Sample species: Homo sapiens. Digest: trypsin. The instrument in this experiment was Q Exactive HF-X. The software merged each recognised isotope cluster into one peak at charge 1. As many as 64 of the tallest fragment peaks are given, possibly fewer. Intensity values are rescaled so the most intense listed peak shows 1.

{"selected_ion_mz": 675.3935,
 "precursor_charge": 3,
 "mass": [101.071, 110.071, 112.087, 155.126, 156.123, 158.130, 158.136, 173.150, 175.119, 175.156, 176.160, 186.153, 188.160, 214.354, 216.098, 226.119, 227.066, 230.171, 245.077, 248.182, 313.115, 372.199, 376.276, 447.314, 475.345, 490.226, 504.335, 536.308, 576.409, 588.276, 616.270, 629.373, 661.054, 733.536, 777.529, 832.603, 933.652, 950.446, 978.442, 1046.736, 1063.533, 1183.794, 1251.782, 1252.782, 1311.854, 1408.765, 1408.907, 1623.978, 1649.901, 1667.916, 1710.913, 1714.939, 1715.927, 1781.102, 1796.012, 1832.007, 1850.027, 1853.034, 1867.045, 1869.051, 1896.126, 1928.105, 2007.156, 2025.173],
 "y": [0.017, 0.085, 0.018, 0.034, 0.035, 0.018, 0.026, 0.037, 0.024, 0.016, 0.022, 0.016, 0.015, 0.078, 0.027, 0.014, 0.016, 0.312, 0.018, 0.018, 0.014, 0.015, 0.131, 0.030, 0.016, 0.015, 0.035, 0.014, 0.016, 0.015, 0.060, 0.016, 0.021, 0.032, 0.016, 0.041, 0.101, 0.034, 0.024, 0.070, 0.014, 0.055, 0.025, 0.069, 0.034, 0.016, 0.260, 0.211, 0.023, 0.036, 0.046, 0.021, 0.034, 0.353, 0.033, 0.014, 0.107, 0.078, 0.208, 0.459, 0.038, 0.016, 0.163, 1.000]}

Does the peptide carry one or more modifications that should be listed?
Yes, it carries a TMT 6/10/11-plex tag on K13 and a TMT 6/10/11-plex tag on K14.

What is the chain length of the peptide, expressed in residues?
Peptide length = 14 residues.

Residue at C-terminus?
K, lysine.

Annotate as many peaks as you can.
230.171 intact tag, 1408.907 y9+, 376.276 y1+, 933.652 y4+, 110.071 H immonium, 1046.736 y5+, 616.270 b5+, 1183.794 y6+, 832.603 y3+, 950.446 a9+, 1311.854 y8+, 733.536 y2+, 978.442 b9+, 245.077 b2+, 112.087 R-NH3 immonium, 101.071 Q immonium, 227.066 b2-H2O+, 588.276 b11-NH3++

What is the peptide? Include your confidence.
EDSQRPGAHLTVK(tmt)K(tmt) (0.99)

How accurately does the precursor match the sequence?
Since the calculated m/z is 675.3933, the error works out to +0.3 ppm.